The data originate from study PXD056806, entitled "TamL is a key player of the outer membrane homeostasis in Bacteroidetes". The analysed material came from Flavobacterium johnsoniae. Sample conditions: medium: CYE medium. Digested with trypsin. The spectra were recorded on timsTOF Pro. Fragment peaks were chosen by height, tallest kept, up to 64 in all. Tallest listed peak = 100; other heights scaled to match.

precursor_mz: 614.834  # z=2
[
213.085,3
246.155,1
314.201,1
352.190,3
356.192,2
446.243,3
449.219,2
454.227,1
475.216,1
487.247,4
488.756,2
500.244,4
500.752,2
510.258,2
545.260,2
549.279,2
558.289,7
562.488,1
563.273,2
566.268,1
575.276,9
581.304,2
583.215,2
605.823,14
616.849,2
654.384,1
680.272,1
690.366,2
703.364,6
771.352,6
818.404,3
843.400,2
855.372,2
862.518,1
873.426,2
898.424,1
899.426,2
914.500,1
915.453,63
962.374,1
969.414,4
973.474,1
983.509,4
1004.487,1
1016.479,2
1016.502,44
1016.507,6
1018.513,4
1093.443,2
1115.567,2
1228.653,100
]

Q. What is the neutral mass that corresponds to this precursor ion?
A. First m/z − 1.00728, then × 2: 1227.653 Da.

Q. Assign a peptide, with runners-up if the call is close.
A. LVTPDKEAEAR
Conf.: 99%
Runners-up: none found

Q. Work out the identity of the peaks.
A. y2 at 246.155 | y4 at 446.243 | y5 at 575.276 | y6 at 703.364 | y6^2 at 352.190 | y7 at 818.404 | y8 at 915.453 | y9 at 1016.502 | y10 at 1115.567 | y10^2 at 558.289 | b3 at 314.201 | b6 at 654.384 | b9 at 983.509 | y8-17 at 898.424 | y8-18^2 at 449.219 | y9-17^2 at 500.244 | y10-18^2 at 549.279 | precursor-18^2 at 605.823 | precursor at 1228.653 | PD internal at 213.085

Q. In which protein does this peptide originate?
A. Large ribosomal subunit protein uL1 (rplA, A5FIJ0), residues 78 to 88.